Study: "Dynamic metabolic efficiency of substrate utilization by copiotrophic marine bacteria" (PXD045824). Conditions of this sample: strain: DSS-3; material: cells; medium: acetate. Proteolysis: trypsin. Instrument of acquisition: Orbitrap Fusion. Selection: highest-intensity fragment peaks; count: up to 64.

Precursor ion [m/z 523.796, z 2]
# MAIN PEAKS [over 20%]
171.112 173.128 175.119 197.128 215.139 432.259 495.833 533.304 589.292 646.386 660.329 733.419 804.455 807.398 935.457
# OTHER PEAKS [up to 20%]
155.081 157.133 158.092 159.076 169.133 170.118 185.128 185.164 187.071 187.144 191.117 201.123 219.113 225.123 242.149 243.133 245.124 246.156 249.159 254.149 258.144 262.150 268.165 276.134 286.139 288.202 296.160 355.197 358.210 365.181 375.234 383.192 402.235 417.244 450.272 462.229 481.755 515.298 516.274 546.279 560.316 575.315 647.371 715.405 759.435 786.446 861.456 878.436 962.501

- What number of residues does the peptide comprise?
  Residues: 10.

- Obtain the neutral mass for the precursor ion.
  The value is 1045.577 Da, the product of (m/z − 1.00728) and 2.

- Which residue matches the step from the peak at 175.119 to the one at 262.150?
  gap=87.031; residue=serine (S); residue mass=87.032

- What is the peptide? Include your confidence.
  EIASLTGLSR
Confidence: very high

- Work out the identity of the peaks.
  157.133,int(IA-CO)
158.092,y1-NH3
159.076,int(AS)
173.128,int(SL-CO)
175.119,y1
185.128,int(IA)
201.123,int(SL)
215.139,a2
225.123,b2-H2O
243.133,b2
245.124,y2-NH3
258.144,int(GLS)
262.150,y2
296.160,b3-H2O
358.210,y3-NH3
375.234,y3
383.192,b4-H2O
432.259,y4
450.272,y9-H2O++
516.274,y5-NH3
533.304,y5
646.386,y6
715.405,y7-H2O
733.419,y7
786.446,y8-H2O
804.455,y8
Likely co-fragmented peptide: LGAFAGDELR/2 at m/z 524.77, with b2 171.112, b3 242.149, y2 288.202, y3 417.244, y5 589.292, y6 660.329, y7 807.398, y8 878.436, y9 935.457